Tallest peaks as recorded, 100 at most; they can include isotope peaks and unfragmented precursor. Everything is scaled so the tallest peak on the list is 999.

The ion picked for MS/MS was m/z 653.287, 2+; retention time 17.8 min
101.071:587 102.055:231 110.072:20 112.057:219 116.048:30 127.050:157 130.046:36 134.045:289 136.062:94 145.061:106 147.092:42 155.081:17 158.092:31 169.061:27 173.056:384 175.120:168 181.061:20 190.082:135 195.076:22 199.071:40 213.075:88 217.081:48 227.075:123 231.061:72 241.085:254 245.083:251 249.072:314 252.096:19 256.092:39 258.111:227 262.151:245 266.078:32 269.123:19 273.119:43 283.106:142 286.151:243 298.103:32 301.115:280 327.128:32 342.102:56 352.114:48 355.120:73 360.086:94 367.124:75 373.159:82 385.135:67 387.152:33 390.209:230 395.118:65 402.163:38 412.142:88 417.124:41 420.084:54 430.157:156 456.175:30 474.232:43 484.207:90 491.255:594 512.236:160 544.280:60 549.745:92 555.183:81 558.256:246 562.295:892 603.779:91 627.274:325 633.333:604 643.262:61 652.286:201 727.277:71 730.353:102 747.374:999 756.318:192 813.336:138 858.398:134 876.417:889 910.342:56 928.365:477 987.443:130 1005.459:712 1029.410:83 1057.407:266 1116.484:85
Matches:
1) GDQEENAATQSR (0.99)
Calculated mass: 1304.5593 Da | Intensity explained: 57% | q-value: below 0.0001 | From protein: R3H domain and coiled-coil containing 1 (R3HCC1, A0A8V0ZIZ7) | Neutral mass: 1304.559 Da
Marked peaks: 175.120 = y1 +R, 262.151 = y2 +S, 390.209 = y3 +Q, 491.255 = y4 +T, 562.295 = y5 +A, 633.333 = y6 +A, 747.374 = y7 +N, 876.417 = y8 +E, 1005.459 = y9 +E, 173.056 = b2 +GD, 301.115 = b3 +Q, 430.157 = b4 +E, 158.092 = y1-NH3, 474.232 = y4-NH3, 544.280 = y5-H2O, 730.353 = y7-NH3, 987.443 = y9-H2O, 1116.484 = y10-NH3, 558.256 = y10-H2O++, 283.106 = b3-H2O, 412.142 = b4-H2O, 145.061 = a2, 273.119 = a3, 402.163 = a4, 387.152 = internal-QEE, 101.071 = imm. Q, 102.055 = imm. E
Probable second peptide in the scan: REPEDEGDEDD, 2+, precursor 653.24. Ions: 134.045 = y1, 249.072 = y2, 286.151 = b2, 627.274 = b5, 756.318 = b6, 813.336 = b7, 928.365 = b8, 1057.407 = b9

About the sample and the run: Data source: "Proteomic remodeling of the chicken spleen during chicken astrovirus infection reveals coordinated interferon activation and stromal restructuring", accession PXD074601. The specimen is from Gallus gallus. Recorded for this sample: strain: specific-pathogen-free White Leghorn; material: spleen; time: 4 days post-infection. Digestion of the proteins employed trypsin. MS used: Q Exactive.